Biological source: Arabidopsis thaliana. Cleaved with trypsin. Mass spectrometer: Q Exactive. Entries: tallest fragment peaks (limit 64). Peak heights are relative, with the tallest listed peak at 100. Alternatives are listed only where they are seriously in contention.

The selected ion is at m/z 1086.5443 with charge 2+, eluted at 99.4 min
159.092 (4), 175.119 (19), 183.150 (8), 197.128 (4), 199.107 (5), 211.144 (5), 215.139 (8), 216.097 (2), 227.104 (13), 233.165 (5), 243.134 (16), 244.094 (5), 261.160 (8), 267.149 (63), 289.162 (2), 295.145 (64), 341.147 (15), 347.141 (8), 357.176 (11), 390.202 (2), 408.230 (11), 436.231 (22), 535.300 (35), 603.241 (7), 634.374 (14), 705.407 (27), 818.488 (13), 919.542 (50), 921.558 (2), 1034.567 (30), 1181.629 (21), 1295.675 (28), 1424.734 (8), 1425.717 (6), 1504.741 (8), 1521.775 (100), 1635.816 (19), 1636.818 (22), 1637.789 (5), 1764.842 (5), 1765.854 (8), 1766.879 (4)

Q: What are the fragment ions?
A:
175.119,y1
197.128,int TL-18
199.107,int PE-28
215.139,int TL
216.097,int EN-28
227.104,int PE
233.165,int FL-28
243.134,int LE
244.094,int EN
261.160,int FL
267.149,a2
289.162,y2
295.145,b2
341.147,int ENP
357.176,int LEN
390.202,int FLE
408.230,b3
436.231,y3
535.300,y4
603.241,int PENFD
634.374,y5
705.407,y6
818.488,y7
919.542,y8
1034.567,y9
1181.629,y10
1295.675,y11
1424.734,y12
1504.741,y13-17
1521.775,y13
1635.816,y14
1636.818,y14+i
1637.789,b14
1764.842,y15
1765.854,y15+i

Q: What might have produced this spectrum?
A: FFLENPENFDTLAVVFNR, probability 99%

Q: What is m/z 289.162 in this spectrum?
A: Peak m/z 289.162 -> y2: the last 2 residues (NR), charge 1+.

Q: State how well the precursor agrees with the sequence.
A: Taking 1086.5417 as the calculated m/z, the error equals +2.4 ppm.

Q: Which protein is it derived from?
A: 3-hydroxy-3-methylglutaryl-coenzyme A reductase 1 (HMG1, P14891), residues 313 to 330 (not unique: other genes encoding it, 1).

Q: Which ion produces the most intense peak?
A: m/z: 1521.775 | Ion: y13 | Description: the last 13 residues (PENFDTLAVVFNR), charge 1+